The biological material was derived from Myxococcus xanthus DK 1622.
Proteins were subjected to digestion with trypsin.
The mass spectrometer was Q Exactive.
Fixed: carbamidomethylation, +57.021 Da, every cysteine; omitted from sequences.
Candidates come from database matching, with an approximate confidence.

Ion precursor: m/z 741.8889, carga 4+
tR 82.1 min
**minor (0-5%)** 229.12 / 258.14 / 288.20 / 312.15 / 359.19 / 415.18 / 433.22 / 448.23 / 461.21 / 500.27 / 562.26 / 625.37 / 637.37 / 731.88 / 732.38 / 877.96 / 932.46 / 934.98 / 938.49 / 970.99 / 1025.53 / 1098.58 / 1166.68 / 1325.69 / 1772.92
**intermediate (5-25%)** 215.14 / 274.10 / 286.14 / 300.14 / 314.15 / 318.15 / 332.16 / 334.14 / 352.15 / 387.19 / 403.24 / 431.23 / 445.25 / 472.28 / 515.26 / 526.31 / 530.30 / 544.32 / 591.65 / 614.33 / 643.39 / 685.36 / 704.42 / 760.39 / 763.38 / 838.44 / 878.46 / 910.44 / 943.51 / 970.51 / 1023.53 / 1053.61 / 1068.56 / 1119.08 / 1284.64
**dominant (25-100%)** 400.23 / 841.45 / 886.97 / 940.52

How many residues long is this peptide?
The peptide has 27 residues.

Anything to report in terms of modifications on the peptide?
Yes, record deamidation on N3.

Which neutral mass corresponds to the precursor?
Result 2963.526 Da; calc: (m/z − 1.00728) × 4.

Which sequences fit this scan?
{"LTN[Deamidated]GIEVTSYIPGVGHNLQEHSVVMIR": "almost certain, 98%"}

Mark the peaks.
215.14 = b2 | 274.10 = int(TN[Deamidated]G) | 286.14 = int(N[Deamidated]GI) | 288.20 = y2 | 312.15 = b3-H2O | 334.14 = int(TSY-H2O) | 352.15 = int(TSY) | 359.19 = a4 | 387.19 = b4 | 415.18 = int(N[Deamidated]GIE) | 448.23 = int(PGVGH) | 472.28 = a5 | 500.27 = b5 | 591.65 = y16(3+) | 731.88 = y12(2+) | 732.38 = y12(2+) iso1 | 760.39 = y13(2+) | 838.44 = y15(2+) | 877.96 = y16-H2O(2+) | 878.46 = y16-NH3(2+) | 886.97 = y16(2+) | 943.51 = y17(2+) | 970.51 = y8 | 1068.56 = y19(2+) | 1098.58 = y9 | 1119.08 = y20(2+) | 1325.69 = y11 | 1772.92 = y16

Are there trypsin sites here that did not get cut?
It has none.

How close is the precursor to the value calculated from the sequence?
By calculation the m/z is 741.8866, which means an error of +3.0 ppm.

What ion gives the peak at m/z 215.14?
The peak at m/z 215.14 is assigned to b2, which represents the first 2 residues (LT), charge 1+.

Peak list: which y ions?
y2, y8, y9, y11, y12, y13, y15, y16, y17, y19 and y20.